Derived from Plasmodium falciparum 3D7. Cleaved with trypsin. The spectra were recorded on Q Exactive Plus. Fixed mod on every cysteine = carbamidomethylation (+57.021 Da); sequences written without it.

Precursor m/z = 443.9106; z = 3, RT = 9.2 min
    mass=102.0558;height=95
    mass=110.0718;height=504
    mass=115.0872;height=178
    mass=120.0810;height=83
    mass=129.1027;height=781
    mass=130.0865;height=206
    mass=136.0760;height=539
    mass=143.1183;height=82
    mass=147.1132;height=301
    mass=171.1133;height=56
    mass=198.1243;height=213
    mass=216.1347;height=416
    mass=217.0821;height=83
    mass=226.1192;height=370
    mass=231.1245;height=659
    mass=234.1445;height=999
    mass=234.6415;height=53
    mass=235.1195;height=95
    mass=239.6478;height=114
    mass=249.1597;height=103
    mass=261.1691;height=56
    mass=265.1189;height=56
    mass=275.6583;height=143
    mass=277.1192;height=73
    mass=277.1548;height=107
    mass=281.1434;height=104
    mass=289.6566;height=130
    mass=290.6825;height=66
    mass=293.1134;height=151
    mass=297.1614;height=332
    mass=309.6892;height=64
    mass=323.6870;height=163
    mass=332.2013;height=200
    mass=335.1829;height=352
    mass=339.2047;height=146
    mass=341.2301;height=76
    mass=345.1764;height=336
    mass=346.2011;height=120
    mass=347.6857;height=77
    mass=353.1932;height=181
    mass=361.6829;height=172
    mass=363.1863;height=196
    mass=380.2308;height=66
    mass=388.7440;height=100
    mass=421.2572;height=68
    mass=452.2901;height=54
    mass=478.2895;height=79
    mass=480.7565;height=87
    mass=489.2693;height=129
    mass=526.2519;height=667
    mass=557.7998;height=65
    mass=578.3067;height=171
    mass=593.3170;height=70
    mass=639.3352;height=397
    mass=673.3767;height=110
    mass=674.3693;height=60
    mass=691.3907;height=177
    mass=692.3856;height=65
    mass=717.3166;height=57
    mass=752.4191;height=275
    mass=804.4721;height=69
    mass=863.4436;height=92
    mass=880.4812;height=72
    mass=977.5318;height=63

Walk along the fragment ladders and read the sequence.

Given a precursor m/z of 443.9106 and a charge of 3+, the neutral mass equals 1328.710 Da.

y ions read from the C-terminal end; the starting point is water plus a proton (19.018):
y1 147.1132: +128.0954 = K
y2 234.1445: +87.0313 = S
y3 363.1863: +129.0418 = E
y4 526.2519: +163.0656 = Y
y5 639.3352: +113.0833 = L/I
y6 752.4191: +113.0839 = L/I
y7 880.4812: +128.0621 = Q
y8 977.5318: +97.0506 = P
Interval from the last y ion to the full peptide (MH+): 352.19 = a gap, left open

b ions read from the N-terminal end; the starting point is a proton (1.007):
b2 216.1347: +215.1274 = a gap that may be K + S (this step gives no order)
b3 353.1932: +137.0585 = H
b5 578.3067: +225.1135 = a gap that may be P + Q (this step gives no order)
b6 691.3907: +113.0840 = L/I
b7 804.4721: +113.0814 = L/I

Together the steps give [215.1274]HPQLLYESK, with each open stretch written as its mass. L stands for leucine or isoleucine, which have the same mass.

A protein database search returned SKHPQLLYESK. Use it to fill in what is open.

215.1274 = SK (calculated 215.127)
Whole peptide: calculated 1328.709 Da, measured 1328.710.

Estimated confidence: 99%
Assigned peaks: {"102.0558": "imm E", "110.0718": "imm H", "129.1027": "y1-H2O", "130.0865": "y1-NH3", "136.0760": "imm Y", "147.1132": "y1", "198.1243": "b2-H2O", "216.1347": "b2", "217.0821": "internal ES", "226.1192": "internal PQ", "234.1445": "y2", "235.1195": "internal HP", "249.1597": "internal LY-CO", "265.1189": "internal YE-CO", "277.1548": "internal LY", "281.1434": "b5-NH3++", "289.6566": "b5++", "293.1134": "internal YE", "335.1829": "b3-H2O", "339.2047": "internal PQL", "345.1764": "y3-H2O", "346.2011": "b6++", "353.1932": "b3", "363.1863": "y3", "452.2901": "internal PQLL", "480.7565": "y8-NH3++", "489.2693": "y8++", "526.2519": "y4", "557.7998": "y9++", "578.3067": "b5", "639.3352": "y5", "673.3767": "b6-H2O", "674.3693": "b6-NH3", "691.3907": "b6", "752.4191": "y6", "804.4721": "b7", "880.4812": "y7", "977.5318": "y8"}